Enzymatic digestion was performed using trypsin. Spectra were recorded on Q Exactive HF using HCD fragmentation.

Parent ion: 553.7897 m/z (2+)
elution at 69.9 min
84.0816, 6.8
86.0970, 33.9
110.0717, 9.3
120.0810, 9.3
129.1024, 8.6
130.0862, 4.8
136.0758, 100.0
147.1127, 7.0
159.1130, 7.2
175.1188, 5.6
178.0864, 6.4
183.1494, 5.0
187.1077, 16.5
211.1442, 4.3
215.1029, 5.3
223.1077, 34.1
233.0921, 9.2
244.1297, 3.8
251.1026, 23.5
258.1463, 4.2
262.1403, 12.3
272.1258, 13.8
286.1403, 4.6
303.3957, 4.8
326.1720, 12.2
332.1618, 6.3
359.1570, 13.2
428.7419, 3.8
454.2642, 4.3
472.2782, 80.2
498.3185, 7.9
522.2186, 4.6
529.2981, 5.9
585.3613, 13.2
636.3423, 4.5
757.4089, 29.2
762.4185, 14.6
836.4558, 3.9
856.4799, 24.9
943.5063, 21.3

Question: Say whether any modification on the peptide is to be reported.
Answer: Reportable modification: yes; carbamidomethylation on D4.

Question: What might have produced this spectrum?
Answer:
  YSVD[Carbamidomethyl]IPLDK (confidence 0.90)

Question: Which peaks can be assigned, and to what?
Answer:
ion	m/z
y(1)+	147.1127
y(2)+	262.1403
y(4)+	472.2782
y(5)+	585.3613
y(6)+	757.4089
y(7)+	856.4799
y(7)++	428.7419
y(8)+	943.5063
b(2)+	251.1026
b(4)+	522.2186
y(1)-H2O+	129.1024
y(1)-NH3+	130.0862
y(2)-H2O+	244.1297
y(4)-H2O+	454.2642
b(2)-H2O+	233.0921
b(3)-H2O+	332.1618
a(2)+	223.1077
SV-CO internal	159.1130
IP-CO internal	183.1494
SV internal	187.1077
IP internal	211.1442
D[Carbamidomethyl]I-CO internal	258.1463
VD[Carbamidomethyl] internal	272.1258
D[Carbamidomethyl]I internal	286.1403
PLD internal	326.1720
SVD[Carbamidomethyl] internal	359.1570
imm K-NH3	84.0816
imm L/I	86.0970
imm Y	136.0758

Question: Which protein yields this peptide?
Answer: Large ribosomal subunit protein eL27 (RPL27, P61353), residues 85 to 93.

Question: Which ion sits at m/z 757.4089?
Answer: You are looking at y(6)+ at m/z 757.4089, which corresponds to the last 6 residues (DIPLDK), charge 1+.

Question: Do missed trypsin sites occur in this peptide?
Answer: No site was missed.

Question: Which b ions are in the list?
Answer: b2 and b4.